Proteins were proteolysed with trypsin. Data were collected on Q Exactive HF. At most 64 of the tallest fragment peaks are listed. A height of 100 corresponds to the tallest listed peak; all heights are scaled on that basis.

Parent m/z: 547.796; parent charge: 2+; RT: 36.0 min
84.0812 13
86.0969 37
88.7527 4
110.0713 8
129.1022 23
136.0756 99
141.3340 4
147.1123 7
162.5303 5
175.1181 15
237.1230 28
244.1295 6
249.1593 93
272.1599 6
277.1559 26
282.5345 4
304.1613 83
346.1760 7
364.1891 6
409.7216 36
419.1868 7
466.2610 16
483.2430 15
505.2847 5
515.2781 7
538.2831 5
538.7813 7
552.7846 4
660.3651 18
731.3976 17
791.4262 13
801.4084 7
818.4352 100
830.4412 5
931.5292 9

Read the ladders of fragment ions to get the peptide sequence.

The precursor's neutral mass is 1093.577 Da, given m/z 547.796 and charge 2+.

y ladder as read from the C-terminus, with water plus a proton (19.018) as the base:
y1 175.1181: +156.1003 = R
y2 304.1613: +129.0432 = E
y3 419.1868: +115.0255 = D
y5 660.3651: +241.1783 = a gap that may be K + L/I (this step gives no order)
y6 731.3976: +71.0325 = A
y7 818.4352: +87.0376 = S
y8 931.5292: +113.0940 = L/I
MH+ exceeds the last y ion by 163.06, corresponding to Y

Stepping through the b ions from the N-terminus, beginning from a proton (1.007):
b2 277.1559: +276.1486 = a gap that may be L/I + Y (this step gives no order)
b3 364.1891: +87.0332 = S
b? 791.4262: +427.2371 = unidentified residues
From: last b ion; to: whole peptide (MH+ - H2O); difference: 285.15 = a gap that may be E + R, or V + W (this step gives no order)

Putting the steps together: YLSA<gap 241.1783>DER. This is not a full sequence. L stands for leucine or isoleucine, which have the same mass.

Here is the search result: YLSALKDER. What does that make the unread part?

LK weighs 241.179, for the gap of 241.1783.
The whole peptide comes to 1093.577 Da, against 1093.577 measured.

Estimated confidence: secure
Fragment assignments: y7 = 818.4352, immonium Y = 136.0756, a2 = 249.1593, y2 = 304.1613, immonium L/I = 86.0969, y7^2+ = 409.7216, b2 = 277.1559, y5 = 660.3651, y6 = 731.3976, y8^2+ = 466.2610, y1 = 175.1181, immonium K-NH3 = 84.0812, b7 = 791.4262, y8 = 931.5292, b3-H2O = 346.1760, y7-NH3 = 801.4084, y3 = 419.1868, parent-H2O^2+ = 538.7813, internal KD = 244.1295, b3 = 364.1891, internal LSA = 272.1599